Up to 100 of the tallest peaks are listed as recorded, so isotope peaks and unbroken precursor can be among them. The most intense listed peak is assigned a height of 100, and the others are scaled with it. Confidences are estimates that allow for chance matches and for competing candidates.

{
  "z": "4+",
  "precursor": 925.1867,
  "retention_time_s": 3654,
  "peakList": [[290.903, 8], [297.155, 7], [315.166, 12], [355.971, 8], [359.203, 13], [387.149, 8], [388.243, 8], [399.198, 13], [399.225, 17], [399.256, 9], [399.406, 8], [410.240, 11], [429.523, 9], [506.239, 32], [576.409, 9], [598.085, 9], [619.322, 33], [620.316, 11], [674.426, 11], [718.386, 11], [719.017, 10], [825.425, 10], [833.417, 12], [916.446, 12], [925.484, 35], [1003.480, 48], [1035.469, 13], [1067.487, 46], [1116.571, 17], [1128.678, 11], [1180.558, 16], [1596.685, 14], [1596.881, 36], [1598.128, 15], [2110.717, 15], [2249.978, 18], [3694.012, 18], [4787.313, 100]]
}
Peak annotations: y9-CH4SO = 1003.480, y9 = 1067.487, y5 = 619.322, y4 = 506.239, y10-CH4SO = 1116.571, b4 = 399.225, y10 = 1180.558, y7 = 833.417, y6 = 718.386, internal IPQA = 410.240, internal PQA = 297.155
Ranking:
  AIVDC[Carbamidomethyl]GFEHPSEVQHEC[Carbamidomethyl]IPQAILSM[Oxidation]DVLC[Carbamidomethyl]QAK: 60%
  something else: 40%
Observed mass: 3696.718 Da

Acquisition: Species of origin: Schistosoma mansoni. Conditions of this sample: material: esophageal fragment; time: adult, 45 days after mouse infection. Digested with trypsin.